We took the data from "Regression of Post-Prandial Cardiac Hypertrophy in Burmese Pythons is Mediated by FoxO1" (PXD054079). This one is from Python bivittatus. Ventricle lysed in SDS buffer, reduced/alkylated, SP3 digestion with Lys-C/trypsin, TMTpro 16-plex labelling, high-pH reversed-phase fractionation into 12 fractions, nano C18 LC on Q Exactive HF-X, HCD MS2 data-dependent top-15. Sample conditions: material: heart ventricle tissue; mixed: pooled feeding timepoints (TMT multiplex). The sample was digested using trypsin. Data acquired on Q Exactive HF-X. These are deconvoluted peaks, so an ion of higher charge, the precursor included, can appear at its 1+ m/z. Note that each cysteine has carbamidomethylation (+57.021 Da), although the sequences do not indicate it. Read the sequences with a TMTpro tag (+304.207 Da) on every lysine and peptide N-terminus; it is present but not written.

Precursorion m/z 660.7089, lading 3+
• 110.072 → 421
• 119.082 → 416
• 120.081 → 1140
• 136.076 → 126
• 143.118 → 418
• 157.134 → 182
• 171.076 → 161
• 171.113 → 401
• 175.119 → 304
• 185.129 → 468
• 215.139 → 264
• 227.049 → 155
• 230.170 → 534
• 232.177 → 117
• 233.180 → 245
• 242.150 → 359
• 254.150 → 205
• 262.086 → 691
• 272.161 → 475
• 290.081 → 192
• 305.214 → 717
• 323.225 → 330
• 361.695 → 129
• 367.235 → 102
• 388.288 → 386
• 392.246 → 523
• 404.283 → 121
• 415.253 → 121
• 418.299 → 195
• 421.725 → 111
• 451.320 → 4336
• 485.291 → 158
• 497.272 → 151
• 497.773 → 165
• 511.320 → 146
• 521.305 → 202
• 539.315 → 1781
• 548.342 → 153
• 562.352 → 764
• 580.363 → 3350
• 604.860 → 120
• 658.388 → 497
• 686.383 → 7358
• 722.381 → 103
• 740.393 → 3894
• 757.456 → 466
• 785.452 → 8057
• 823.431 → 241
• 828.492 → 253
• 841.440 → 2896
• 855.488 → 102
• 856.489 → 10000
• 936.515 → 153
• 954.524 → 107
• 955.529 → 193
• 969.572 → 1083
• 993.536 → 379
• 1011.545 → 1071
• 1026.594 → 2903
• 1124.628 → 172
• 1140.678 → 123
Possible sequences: {"SFFVALGLTCEK": "99%"}
Modifications: only the fixed ones | Monoisotopic mass: 1979.1047 Da | Precursor mass error: +0.1 ppm | Matched intensity: 92% | Cleavages seen: 11 of 11 | Protein: Leucine-rich PPR motif-containing protein, mitochondrial (LRPPRC, A0A9F2NB06) | Protein positions: 357-368 | Species: Python bivittatus
Peak annotations:
• 110.072 → 421 "unassigned"
• 119.082 → 416 "unassigned"
• 120.081 → 1140 "imm F"
• 136.076 → 126 "unassigned"
• 143.118 → 418 "internal-VA-CO"
• 157.134 → 182 "internal-AL-CO"
• 171.076 → 161 "unassigned"
• 171.113 → 401 "internal-VA"
• 175.119 → 304 "unassigned"
• 185.129 → 468 "internal-AL"
• 215.139 → 264 "internal-LT"
• 227.049 → 155 "unassigned"
• 230.170 → 534 "unassigned"
• 232.177 → 117 "unassigned"
• 233.180 → 245 "unassigned"
• 242.150 → 359 "internal-ALG"
• 254.150 → 205 "internal-GLT-H2O"
• 262.086 → 691 "internal-TC"
• 272.161 → 475 "internal-GLT"
• 290.081 → 192 "internal-CE"
• 305.214 → 717 "intact tag"
• 323.225 → 330 "unassigned"
• 361.695 → 129 "y(3)-H2O 2+"
• 367.235 → 102 "unassigned"
• 388.288 → 386 "unassigned"
• 392.246 → 523 "b(1)"
• 404.283 → 121 "unassigned"
• 415.253 → 121 "unassigned"
• 418.299 → 195 "unassigned"
• 421.725 → 111 "unassigned"
• 451.320 → 4336 "y(1)"
• 485.291 → 158 "unassigned"
• 497.272 → 151 "y(6)-H2O 2+"
• 497.773 → 165 "y(6)-H2O 2+ 13C"
• 511.320 → 146 "a(2)"
• 521.305 → 202 "b(2)-H2O"
• 539.315 → 1781 "b(2)"
• 548.342 → 153 "unassigned"
• 562.352 → 764 "y(2)-H2O"
• 580.363 → 3350 "y(2)"
• 604.860 → 120 "unassigned"
• 658.388 → 497 "a(3)"
• 686.383 → 7358 "b(3)"
• 722.381 → 103 "y(3)-H2O"
• 740.393 → 3894 "y(3)"
• 757.456 → 466 "a(4)"
• 785.452 → 8057 "b(4)"
• 823.431 → 241 "y(4)-H2O"
• 828.492 → 253 "a(5)"
• 841.440 → 2896 "y(4)"
• 855.488 → 102 "unassigned"
• 856.489 → 10000 "b(5)"
• 936.515 → 153 "y(5)-H2O"
• 954.524 → 107 "y(5)"
• 955.529 → 193 "unassigned"
• 969.572 → 1083 "b(6)"
• 993.536 → 379 "y(6)-H2O"
• 1011.545 → 1071 "y(6)"
• 1026.594 → 2903 "b(7)"
• 1124.628 → 172 "y(7)"
• 1140.678 → 123 "unassigned"